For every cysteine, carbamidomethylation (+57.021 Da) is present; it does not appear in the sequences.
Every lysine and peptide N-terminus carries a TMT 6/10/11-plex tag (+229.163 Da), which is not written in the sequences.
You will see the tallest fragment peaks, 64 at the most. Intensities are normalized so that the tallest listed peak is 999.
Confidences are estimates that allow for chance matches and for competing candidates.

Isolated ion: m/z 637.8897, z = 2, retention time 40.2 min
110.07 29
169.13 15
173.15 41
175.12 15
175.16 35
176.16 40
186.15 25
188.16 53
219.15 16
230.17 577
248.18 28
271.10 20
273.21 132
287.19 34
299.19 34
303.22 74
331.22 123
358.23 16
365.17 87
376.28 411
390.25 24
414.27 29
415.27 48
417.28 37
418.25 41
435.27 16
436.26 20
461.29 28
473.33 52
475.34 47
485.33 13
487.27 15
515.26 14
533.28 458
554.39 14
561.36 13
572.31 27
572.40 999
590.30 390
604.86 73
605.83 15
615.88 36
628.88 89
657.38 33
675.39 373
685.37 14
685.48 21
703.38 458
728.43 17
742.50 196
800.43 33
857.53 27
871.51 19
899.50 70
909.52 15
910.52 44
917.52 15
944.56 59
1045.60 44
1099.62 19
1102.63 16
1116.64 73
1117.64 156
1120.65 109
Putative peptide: TSDGIPVK
Estimated confidence: confident, 99%
Lower-ranked matches: none close
Calculated monoisotopic mass: 1273.7647 Da | Precursor mass error: +0.1 ppm | Share of listed intensity explained: 74% | Cleavages seen: 7 of 7 | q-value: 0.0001 | Source protein: RNA binding motif protein 6 (Rbm6, S4R1W5) | Residues the ladder does not order: none
Annotation:
- 376.28: y1
- 475.34: y2
- 572.40: y3
- 685.48: y4
- 742.50: y5
- 857.53: y6
- 944.56: y7
- 331.22: b1
- 418.25: b2
- 533.28: b3
- 590.30: b4
- 703.38: b5
- 800.43: b6
- 899.50: b7
- 554.39: y3-H2O
- 515.26: b3-H2O
- 685.37: b5-H2O
- 303.22: a1
- 390.25: a2
- 675.39: a5
- 871.51: a7
- 628.88: precursor-H2O^2
- 230.17: whole tag

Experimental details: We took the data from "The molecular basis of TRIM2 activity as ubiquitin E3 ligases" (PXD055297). Species listed for the study: Homo sapiens and Mus musculus. The sample: method: TMT isobaric labelling, high pH reversed-phase fractionation, nanoLC-MS/MS DDA; fraction: fraction 11. The protease here was trypsin. Precursor fragmentation: HCD.